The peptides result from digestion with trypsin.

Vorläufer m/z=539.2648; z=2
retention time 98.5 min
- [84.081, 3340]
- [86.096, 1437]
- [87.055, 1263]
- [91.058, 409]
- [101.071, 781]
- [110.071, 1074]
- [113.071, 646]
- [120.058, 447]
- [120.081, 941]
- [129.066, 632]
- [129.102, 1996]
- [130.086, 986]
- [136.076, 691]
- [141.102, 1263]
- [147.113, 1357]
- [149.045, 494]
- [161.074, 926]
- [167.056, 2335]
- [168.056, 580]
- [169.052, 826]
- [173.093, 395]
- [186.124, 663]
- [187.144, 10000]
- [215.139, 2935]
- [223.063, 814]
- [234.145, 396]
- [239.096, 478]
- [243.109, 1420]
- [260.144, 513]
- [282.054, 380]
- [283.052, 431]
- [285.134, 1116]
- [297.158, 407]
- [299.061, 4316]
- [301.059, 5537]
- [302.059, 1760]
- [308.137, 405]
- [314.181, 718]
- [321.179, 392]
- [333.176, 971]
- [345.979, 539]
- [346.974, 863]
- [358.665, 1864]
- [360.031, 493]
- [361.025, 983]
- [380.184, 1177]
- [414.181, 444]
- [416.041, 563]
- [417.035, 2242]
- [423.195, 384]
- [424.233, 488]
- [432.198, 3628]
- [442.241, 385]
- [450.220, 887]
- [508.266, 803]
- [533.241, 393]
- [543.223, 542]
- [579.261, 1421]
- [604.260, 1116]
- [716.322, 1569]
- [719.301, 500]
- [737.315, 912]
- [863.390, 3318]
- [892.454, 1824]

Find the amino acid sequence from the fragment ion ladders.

The precursor at m/z 539.2648 with charge 2+ has a neutral mass of 1076.515 Da.

y-ion ladder, read starting at the C-terminus, from H2O plus a proton (19.018):
y1 147.113: +128.095 = K
y2 234.145: +87.032 = S
y3 321.179: +87.034 = S
y4 450.220: +129.041 = E
y5 579.261: +129.041 = E
y6 716.322: +137.061 = H
y7 863.390: +147.068 = F
From the final y ion to the whole peptide (MH+): 214.13 = a gap, perhaps L/I + T

Partial sequence: <214.13>FHEESSK.

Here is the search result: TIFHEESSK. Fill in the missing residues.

214.13 = TI (calculated 214.132)
The whole peptide comes to 1076.514 Da, against 1076.515 measured.

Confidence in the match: 99%
Labelled peaks: 84.08 [imm K-NH3] | 86.10 [imm L/I] | 110.07 [imm H] | 120.08 [imm F] | 129.10 [y(1)-H2O] | 130.09 [y(1)-NH3] | 147.11 [y(1)] | 187.14 [a(2)] | 215.14 [b(2)] | 234.15 [y(2)] | 321.18 [y(3)] | 358.67 [y(6)++] | 423.20 [y(7)-H2O++] | 432.20 [y(7)++] | 450.22 [y(4)] | 543.22 [internal-FHEE] | 579.26 [y(5)] | 716.32 [y(6)] | 863.39 [y(7)]